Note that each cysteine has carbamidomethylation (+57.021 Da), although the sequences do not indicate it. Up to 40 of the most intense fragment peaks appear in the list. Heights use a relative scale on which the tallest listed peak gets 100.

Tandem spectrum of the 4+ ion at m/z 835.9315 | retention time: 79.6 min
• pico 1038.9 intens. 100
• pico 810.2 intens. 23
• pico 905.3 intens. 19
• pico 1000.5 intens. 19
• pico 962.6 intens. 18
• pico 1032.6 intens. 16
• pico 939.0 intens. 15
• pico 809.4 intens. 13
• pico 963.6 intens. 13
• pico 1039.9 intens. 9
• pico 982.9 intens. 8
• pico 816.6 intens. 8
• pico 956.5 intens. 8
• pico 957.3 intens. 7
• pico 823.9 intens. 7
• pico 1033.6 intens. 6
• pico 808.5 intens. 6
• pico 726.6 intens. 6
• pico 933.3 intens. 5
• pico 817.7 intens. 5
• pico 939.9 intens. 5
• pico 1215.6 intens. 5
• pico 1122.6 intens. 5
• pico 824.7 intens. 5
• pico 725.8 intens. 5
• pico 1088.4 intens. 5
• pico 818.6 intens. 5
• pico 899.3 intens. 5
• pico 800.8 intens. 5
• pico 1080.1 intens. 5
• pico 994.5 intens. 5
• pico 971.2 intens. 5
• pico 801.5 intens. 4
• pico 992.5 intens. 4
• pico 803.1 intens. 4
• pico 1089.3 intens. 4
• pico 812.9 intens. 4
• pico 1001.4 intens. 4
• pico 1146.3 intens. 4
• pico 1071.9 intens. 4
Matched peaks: no ion series assigned
Sequences that fit: unassigned
Observed mass: 3339.697 Da

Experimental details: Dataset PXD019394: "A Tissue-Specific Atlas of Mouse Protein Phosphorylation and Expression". Organism: Mus musculus. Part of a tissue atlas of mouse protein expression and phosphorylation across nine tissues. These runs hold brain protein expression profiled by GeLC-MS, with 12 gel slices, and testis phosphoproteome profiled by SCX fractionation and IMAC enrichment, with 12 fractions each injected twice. Conditions of this sample: run type: fraction series; material: brain; extract: whole proteome, in-gel tryptic digest; fraction: 6. Protease used: trypsin. Run on LTQ Orbitrap, fragmented with CID. Fragment m/z values are accurate only to about 0.5.